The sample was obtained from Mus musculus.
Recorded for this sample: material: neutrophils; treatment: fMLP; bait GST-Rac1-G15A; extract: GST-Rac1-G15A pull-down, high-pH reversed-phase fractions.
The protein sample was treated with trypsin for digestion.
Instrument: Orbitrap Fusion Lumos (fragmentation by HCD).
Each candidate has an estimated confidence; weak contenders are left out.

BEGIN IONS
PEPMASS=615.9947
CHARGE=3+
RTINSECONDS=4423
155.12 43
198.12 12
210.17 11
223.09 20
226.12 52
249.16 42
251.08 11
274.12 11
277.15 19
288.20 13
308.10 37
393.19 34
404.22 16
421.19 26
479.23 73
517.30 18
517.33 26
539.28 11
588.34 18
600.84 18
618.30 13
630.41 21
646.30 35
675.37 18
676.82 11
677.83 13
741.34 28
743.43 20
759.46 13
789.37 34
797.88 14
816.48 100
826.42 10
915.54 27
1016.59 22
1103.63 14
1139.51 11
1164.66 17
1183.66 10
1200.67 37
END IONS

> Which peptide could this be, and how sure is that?
FCGLPQPSTVGELGTVLK - high

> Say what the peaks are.
517.33 (y5), 630.41 (y6), 759.46 (y7), 816.48 (y8), 915.54 (y9), 1016.59 (y10), 1103.63 (y11), 1200.67 (y12), 600.84 (y12²⁺), 251.08 (b2), 308.10 (b3), 421.19 (b4), 646.30 (b6), 223.09 (a2), 393.19 (a4), 618.30 (a6), 198.12 (internal PQ-CO), 226.12 (internal PQ), 274.12 (internal CGL)

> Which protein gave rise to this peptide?
Myeloperoxidase (Mpo, P11247), residues 579 to 596.